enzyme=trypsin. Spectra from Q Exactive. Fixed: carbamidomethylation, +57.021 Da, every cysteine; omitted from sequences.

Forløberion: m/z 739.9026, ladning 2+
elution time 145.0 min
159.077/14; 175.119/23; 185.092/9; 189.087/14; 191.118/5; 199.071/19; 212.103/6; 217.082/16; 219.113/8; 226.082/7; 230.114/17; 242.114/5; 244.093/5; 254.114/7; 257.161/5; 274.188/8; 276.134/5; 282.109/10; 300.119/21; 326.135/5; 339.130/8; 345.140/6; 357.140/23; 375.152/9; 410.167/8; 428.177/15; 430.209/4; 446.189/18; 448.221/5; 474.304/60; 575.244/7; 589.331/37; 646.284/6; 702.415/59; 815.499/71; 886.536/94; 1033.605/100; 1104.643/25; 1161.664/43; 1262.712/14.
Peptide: DTTGAFALIDSLVR, 0.99
Modified residues: none | Error: +8.8 ppm | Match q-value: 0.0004 | Precursor neutral mass: 1477.791 Da
Peak annotations:
159.077/14 (TG internal); 175.119/23 (y1); 185.092/9 (n/a); 189.087/14 (a2); 191.118/5 (AF-CO internal); 199.071/19 (b2-H2O); 212.103/6 (TGA-H2O internal); 217.082/16 (b2); 219.113/8 (AF internal); 226.082/7 (n/a); 230.114/17 (TGA internal); 242.114/5 (n/a); 244.093/5 (n/a); 254.114/7 (n/a); 257.161/5 (y2-NH3); 274.188/8 (y2); 276.134/5 (GAF internal); 282.109/10 (n/a); 300.119/21 (b3-H2O); 326.135/5 (n/a); 339.130/8 (n/a); 345.140/6 (n/a); 357.140/23 (b4-H2O); 375.152/9 (b4); 410.167/8 (n/a); 428.177/15 (b5-H2O); 430.209/4 (n/a); 446.189/18 (b5); 448.221/5 (n/a); 474.304/60 (y4); 575.244/7 (b6-H2O); 589.331/37 (y5); 646.284/6 (b7-H2O); 702.415/59 (y6); 815.499/71 (y7); 886.536/94 (y8); 1033.605/100 (y9); 1104.643/25 (y10); 1161.664/43 (y11); 1262.712/14 (y12).